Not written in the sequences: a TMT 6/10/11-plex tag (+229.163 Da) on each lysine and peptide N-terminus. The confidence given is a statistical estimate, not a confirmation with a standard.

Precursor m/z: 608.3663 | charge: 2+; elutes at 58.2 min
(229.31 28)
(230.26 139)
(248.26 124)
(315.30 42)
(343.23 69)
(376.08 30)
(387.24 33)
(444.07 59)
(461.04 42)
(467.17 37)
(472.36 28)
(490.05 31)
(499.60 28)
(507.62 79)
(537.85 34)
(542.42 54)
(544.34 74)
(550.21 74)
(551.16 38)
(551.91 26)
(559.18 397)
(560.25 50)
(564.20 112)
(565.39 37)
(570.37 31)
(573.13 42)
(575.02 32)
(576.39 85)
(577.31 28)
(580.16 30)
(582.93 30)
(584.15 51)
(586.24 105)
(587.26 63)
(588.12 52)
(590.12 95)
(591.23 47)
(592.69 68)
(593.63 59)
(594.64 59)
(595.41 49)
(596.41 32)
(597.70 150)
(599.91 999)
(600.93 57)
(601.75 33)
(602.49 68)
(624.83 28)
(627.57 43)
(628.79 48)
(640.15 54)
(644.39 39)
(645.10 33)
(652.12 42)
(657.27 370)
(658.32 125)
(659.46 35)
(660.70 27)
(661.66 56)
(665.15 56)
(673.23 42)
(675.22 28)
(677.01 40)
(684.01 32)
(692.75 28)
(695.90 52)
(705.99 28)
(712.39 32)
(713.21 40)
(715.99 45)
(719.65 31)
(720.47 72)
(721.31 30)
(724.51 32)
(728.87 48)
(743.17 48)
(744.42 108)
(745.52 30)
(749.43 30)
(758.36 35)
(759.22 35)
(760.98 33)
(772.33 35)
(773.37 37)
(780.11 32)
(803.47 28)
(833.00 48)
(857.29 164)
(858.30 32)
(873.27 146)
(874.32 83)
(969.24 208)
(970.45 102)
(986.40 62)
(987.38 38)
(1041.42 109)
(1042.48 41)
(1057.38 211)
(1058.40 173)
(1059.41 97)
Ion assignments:
657.27  y6
772.33  y7 +D
873.27  y8 +T
343.23  b1 +L
444.07  b2 +T
559.18  b3 +D
673.23  b4 +N
744.42  b5 +A
857.29  b6 +L
1041.42  b8 +IA
560.25  b3 M+1
658.32  y6 M+1
745.52  b5 M+1
858.30  b6 M+1
874.32  y8 M+1
1042.48  b8 M+1
Match: LTDNALIAR (prob. 99%)
Modified residues: only the fixed ones
Formula: C50[13C]4H95N14[15N]O16
Calculated mass: 1214.7186 Da
Precursor error: -0.4 ppm
Bond coverage: 7 of 8
Protein match: Large ribosomal subunit protein uL30 (RPL7, P18124)
Taxon: Homo sapiens
Observed mass: 1214.718 Da
Residues whose order the peaks leave open: I7-A8

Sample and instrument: The sample comes from Homo sapiens. Sample details: strain: WM3918; material: melanoma cells; genotype: CRKL overexpression; extract: anti-V5 immunoprecipitation; multiplexed groups: V5-tagged CRKL bait (6 replicates) and untagged CRKL control (5 replicates). Protease used: trypsin. The fragmentation method was CID, and the measurements were made on Orbitrap Fusion Lumos. Expect fragment mass errors of up to 0.5 m/z.